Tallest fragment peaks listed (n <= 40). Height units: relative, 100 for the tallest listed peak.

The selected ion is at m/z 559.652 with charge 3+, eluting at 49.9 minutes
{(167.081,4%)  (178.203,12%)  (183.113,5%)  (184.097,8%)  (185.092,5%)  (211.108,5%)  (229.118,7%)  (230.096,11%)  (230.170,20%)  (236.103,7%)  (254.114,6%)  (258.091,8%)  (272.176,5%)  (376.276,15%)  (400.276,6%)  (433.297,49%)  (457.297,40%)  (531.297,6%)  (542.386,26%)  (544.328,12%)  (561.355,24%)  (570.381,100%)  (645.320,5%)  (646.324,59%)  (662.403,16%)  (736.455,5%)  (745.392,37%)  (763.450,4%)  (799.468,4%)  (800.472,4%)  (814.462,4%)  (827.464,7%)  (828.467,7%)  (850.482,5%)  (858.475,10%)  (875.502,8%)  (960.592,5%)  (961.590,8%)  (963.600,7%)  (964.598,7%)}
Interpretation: (+229.16)-GIGLPC(+57.02)STTQGK(+229.16)
ID confidence: 99%
Chemical formula: C66[13C]8H127N17[15N]2O22S | Theoretical neutral mass: 1675.9333 Da | Explained intensity: 59% | Organism: Mus musculus | Order not fixed by the main ion series: G1-I2, P5-C6
What each peak is: int(PC(+57.02)-CO) (230.096); tag ion (230.170); int(PC(+57.02)) (258.091); y1+ (376.276); b2+ (400.276); y2+ (433.297); b3+ (457.297); a4+ (542.386); y3-NH3+ (544.328); y3+ (561.355); b4+ (570.381); y4+ (662.403); y5+ (763.450); a6+ (799.468); b6+ (827.464); y6+ (850.482)

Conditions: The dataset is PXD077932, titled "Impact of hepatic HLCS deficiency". The material is from Mus musculus. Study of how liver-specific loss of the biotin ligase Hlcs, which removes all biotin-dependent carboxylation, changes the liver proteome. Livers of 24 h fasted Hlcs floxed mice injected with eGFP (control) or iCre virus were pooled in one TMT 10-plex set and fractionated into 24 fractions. Sample details: run type: fraction series; material: liver; genotype: Hlcs floxed; time: 24 h fasted; tmt mix: eGFP-injected control and iCre-injected Hlcs liver knockout; fraction: 9. Enzymatic digestion was performed using trypsin. Acquisition: HCD on Orbitrap Fusion Lumos.